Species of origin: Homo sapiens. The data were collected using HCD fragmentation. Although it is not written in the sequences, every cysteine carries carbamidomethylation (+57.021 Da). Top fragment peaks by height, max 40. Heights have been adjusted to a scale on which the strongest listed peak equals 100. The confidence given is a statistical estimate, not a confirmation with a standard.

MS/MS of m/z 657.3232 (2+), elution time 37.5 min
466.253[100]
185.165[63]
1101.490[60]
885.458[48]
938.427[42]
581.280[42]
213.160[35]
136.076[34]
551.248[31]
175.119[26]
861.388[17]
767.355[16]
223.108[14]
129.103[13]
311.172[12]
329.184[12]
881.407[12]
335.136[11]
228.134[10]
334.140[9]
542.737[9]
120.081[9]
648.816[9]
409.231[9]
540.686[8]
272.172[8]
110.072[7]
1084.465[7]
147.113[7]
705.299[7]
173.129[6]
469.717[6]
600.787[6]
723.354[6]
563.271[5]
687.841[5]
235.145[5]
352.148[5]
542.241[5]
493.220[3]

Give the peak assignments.
175.12: y1 +R | 409.23: y3 +PH | 466.25: y4 +G | 581.28: y5 +N[+0.9840] | 767.36: y6 +W | 881.41: y7 +N | 938.43: y8 +G | 469.72: y8(2+) | 1101.49: y9 +Y | 551.25: y9(2+) | 600.79: y10(2+) +V | 213.16: b2 +IV | 1084.47: y9-NH3 | 542.74: y9-NH3(2+) | 185.17: a2 | 648.82: p-NH3(2+) | 335.14: YGN internal | 110.07: immonium H | 136.08: immonium Y

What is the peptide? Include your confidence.
IVYGNWN[+0.9840]GPHR
Estimated confidence: high